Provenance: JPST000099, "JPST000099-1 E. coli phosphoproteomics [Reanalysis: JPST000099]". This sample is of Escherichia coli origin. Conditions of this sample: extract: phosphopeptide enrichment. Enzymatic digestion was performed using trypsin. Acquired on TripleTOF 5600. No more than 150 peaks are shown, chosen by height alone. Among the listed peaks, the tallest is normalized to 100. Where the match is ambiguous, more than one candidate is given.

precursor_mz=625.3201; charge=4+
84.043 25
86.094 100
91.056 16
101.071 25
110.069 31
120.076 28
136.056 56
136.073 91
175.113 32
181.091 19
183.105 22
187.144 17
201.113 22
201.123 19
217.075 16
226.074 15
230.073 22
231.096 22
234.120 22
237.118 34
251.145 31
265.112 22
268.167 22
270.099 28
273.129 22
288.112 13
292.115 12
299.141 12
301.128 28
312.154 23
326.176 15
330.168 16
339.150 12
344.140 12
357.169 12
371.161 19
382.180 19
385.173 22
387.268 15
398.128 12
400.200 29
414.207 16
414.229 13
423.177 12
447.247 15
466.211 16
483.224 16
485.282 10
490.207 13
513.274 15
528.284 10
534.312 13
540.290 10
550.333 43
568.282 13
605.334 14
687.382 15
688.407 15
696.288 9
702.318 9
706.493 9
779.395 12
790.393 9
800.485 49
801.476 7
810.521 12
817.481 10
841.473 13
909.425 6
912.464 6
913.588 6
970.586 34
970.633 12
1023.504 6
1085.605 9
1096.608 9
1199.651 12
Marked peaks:
84.043,Imm-E-H2O
86.094,Imm-L/I
101.071,Imm-Q
110.069,Imm-H
136.073,Imm-Y
201.123,a2
312.154,b3-H2O
330.168,b3
387.268,y3
400.200,HYV internal
534.312,y9-H2O++
550.333,y4
687.382,y5
800.485,y6
970.586,y8
1085.605,y9
1199.651,y10
Possible identities:
1. IDTATELTYYQNDGILHYVIR, fairly high, 90%
Modified residues: none; Elemental formula: C113H172N28O36; Intensity explained: 36%; Bonds covered: 8 of 20; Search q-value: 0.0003; Protein's organism: Escherichia coli; Observed mass: 2497.251 Da; Stretches of unproven order: I1-T3, A4-Q11, G14-I15, V19-R21